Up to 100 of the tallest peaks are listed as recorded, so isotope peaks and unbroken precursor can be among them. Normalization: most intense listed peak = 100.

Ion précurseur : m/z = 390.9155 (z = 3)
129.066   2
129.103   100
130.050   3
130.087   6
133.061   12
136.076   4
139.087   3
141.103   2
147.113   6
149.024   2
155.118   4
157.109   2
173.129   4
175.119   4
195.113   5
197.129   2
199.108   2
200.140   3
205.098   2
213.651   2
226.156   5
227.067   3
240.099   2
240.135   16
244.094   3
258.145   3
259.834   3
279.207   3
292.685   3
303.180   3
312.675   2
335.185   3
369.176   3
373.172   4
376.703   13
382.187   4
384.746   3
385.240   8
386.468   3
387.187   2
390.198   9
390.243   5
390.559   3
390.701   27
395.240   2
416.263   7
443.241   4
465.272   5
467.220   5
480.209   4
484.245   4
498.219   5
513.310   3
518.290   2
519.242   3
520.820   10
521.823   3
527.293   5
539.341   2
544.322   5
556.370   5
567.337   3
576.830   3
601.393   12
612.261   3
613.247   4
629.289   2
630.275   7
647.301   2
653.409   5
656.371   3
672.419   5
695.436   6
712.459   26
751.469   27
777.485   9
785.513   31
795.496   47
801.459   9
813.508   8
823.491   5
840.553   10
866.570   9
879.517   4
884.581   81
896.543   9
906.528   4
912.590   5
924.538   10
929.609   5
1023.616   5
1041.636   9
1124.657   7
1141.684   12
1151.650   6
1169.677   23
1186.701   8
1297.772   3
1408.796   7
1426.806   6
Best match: KLKEKQIQR
Reliability: very likely
Competing matches: none
Mods: none; Elemental formula: C51H95N17O14; Backbone bonds with an ion: 6 of 8; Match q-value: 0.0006; Precursor neutral mass: 1169.725 Da; Residues the ladder does not order: K1-K3
Assignments: 801.459: y6 | 385.240: prec-NH3+++ | 416.263: y3 | 672.419: y5 | 544.322: y4 | 527.293: y4-NH3 | 175.119: y1 | 513.310: y8-NH3++ | 303.180: y2 | 157.109: y1-H2O

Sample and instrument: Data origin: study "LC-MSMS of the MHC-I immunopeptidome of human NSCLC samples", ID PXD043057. Sampled organism(s): Homo sapiens. Recorded for this sample: material: lung tumor tissue; clinical group: non-small cell lung carcinoma; extract: MHC class I immunoprecipitation (W6/32), eluted peptides. Protease treatment was omitted before the peptides were measured. The instrument in this experiment was orbitrap.